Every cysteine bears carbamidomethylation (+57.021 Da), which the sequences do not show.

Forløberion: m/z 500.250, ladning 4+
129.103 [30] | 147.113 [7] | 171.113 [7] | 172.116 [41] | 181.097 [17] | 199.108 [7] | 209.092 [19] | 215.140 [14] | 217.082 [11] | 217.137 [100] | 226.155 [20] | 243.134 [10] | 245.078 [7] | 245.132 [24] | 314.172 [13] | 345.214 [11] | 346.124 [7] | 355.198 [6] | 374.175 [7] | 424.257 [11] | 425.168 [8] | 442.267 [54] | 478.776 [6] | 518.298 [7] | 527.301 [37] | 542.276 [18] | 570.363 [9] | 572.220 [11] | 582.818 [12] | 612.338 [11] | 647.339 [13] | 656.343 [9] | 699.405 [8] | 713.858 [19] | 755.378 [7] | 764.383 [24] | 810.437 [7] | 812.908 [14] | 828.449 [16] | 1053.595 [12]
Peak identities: y1-H2O (129.103) | y1 (147.113) | int PT-CO (171.113) | int PT-H2O (181.097) | int PT (199.108) | int LE-CO (215.140) | int TD (217.082) | a2 (217.137) | int PK (226.155) | int LE (243.134) | int DE (245.078) | b2 (245.132) | y3 (345.214) | int TDE (346.124) | int EPK (355.198) | b3 (374.175) | y4-H2O (424.257) | y4 (442.267) | y8^2+ (478.776) | y9-H2O^2+ (518.298) | y9^2+ (527.301) | y14^3+ (542.276) | y5 (570.363) | int PTDEE (572.220) | y10-H2O^2+ (582.818) | int PKEEK (612.338) | y11-H2O^2+ (647.339) | y11^2+ (656.343) | y6 (699.405) | y12^2+ (713.858) | y13-H2O^2+ (755.378) | y13^2+ (764.383) | y7-H2O (810.437) | y14^2+ (812.908) | y7 (828.449) | y9 (1053.595)
Interpretation: MLEPTDEEPKEEKPPTK
Probability correct: 0.99
Modifications: none; Bonds covered: 13 of 16; Protein match: X antigen family member 2 (XAGE2, Q96GT9); Residues whose order the peaks leave open: M1-L2, P15-T16

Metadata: The biological source of the sample is Homo sapiens. Fragmentation by HCD.